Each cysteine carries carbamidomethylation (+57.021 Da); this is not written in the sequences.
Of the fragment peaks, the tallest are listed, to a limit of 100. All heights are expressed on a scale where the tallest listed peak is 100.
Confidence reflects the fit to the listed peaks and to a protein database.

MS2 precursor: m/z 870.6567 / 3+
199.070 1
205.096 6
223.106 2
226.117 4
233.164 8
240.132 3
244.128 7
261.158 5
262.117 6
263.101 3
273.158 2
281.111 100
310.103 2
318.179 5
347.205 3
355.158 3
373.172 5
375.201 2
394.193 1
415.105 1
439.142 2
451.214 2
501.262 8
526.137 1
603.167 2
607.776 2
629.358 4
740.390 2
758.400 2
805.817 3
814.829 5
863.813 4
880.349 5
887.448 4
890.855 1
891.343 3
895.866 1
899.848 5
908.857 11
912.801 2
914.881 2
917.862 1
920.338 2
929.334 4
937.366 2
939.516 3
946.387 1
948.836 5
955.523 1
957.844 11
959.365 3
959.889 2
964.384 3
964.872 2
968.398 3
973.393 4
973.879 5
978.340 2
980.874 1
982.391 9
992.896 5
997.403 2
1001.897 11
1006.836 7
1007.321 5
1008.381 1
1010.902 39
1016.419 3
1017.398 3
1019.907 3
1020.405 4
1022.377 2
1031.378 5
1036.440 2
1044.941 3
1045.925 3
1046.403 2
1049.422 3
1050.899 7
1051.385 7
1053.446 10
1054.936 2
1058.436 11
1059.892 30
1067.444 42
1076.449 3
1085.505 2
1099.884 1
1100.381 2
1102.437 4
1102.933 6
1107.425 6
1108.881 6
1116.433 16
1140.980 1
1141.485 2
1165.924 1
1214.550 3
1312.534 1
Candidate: not identified

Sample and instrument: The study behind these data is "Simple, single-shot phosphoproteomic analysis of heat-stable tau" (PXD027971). Species in the dataset: Macaca mulatta and Rattus norvegicus. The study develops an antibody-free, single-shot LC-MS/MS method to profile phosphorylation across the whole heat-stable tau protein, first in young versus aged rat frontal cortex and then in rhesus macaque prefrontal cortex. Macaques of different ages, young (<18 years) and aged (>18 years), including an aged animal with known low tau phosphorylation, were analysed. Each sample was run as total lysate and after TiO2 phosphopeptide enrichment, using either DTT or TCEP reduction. Recorded for this sample: material: dorsolateral prefrontal cortex; time: 7 years of age; age group: young; extract: heat-stable fraction, TiO2 phosphopeptide enrichment. For digestion, trypsin was used. The spectra were recorded on Q Exactive.